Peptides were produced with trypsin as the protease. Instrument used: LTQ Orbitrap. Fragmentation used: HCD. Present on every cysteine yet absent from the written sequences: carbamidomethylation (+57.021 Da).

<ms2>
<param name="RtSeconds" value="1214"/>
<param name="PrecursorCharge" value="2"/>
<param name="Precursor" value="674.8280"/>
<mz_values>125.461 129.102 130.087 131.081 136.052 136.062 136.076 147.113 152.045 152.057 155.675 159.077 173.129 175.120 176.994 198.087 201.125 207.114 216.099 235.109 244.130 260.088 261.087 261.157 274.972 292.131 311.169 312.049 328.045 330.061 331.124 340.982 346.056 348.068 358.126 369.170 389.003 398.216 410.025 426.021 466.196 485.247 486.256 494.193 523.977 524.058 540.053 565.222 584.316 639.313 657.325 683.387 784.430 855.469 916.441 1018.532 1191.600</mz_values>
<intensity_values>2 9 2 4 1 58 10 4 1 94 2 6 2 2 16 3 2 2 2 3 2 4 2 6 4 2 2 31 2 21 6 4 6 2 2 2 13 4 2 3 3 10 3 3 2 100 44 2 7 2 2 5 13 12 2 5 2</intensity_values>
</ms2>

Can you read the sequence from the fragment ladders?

The precursor has m/z 674.8280 and charge 2+, which gives a neutral mass of 1347.641 Da.

The y series is read from the C-terminus and starts from water plus a proton (19.018):
y1 147.113: +128.095 = K
y2 261.157: +114.044 = N
y3 398.216: +137.059 = H
y4 485.247: +87.031 = S
y5 584.316: +99.069 = V
y6 683.387: +99.071 = V
y7 784.430: +101.043 = T
y8 855.469: +71.039 = A
y9 1018.532: +163.063 = Y
The last y ion falls 330.12 short of MH+, which corresponds to an unresolved gap

b ladder (N-terminus first), start = proton (1.007):
b2 159.077: +158.070 = possibly A + S, or G + T (order not shown)
b3 216.099: +57.022 = G
b4 331.124: +115.025 = D
b5 494.193: +163.069 = Y
b6 565.222: +71.029 = A

Result: (158.070 Da)GDYATVVSHNK, incomplete where a mass is shown.

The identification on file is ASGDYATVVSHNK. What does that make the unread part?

AS accounts for the 158.070 gap (calc. 158.069).
Total: 1347.642 Da calculated, 1347.641 Da from the precursor.

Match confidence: confident, 99%
Fragment annotation: y1-H2O at 129.102, y1-NH3 at 130.087, a2 at 131.081, immonium Y at 136.076, y1 at 147.113, b2 at 159.077, b3-H2O at 198.087, b3 at 216.099, y2-NH3 at 244.130, y2 at 261.157, b4 at 331.124, y3 at 398.216, a5 at 466.196, y4 at 485.247, b5 at 494.193, b6 at 565.222, y5 at 584.316, y12^2 at 639.313, y6 at 683.387, y7 at 784.430, y8 at 855.469, y9 at 1018.532